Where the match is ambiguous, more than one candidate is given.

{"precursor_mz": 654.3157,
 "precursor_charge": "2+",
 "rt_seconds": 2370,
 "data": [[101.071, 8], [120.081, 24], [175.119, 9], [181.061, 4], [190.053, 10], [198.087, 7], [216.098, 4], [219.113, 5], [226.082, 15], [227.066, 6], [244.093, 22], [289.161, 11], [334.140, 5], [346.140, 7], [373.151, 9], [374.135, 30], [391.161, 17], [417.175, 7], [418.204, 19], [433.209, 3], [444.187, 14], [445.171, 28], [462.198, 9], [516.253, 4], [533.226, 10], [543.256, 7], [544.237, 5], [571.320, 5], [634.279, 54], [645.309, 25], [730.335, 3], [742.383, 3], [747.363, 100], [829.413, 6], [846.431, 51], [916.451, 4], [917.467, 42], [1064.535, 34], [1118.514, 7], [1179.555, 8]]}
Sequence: QDFAVITDENR
Certainty: 0.99
Modified residues: none
Monoisotopic mass: 1306.6153 Da
Cleavages seen: 10 of 10
Protein: Cystathionine beta-synthase (SMACR_05178, A0A8S8ZNP7)
Neutral mass: 1306.617 Da
Fragment ions:
101.071: a1
120.081: Imm-F
175.119: y1
216.098: a2
219.113: int FA
226.082: b2-H2O
227.066: b2-NH3
244.093: b2
289.161: y2
334.140: int DFA
373.151: b3-H2O
374.135: b3-NH3
391.161: b3
418.204: y3
433.209: int DFAV
444.187: b4-H2O
445.171: b4-NH3
462.198: b4
533.226: y4
543.256: b5-H2O
544.237: b5-NH3
634.279: y5
645.309: parent-H2O++
730.335: y6-NH3
747.363: y6
846.431: y7
917.467: y8
1064.535: y9
1179.555: y10

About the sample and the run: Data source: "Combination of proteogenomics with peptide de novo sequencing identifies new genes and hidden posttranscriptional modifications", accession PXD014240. In terms of species, the sample is from Sordaria macrospora. Enzymatic digestion was performed using trypsin.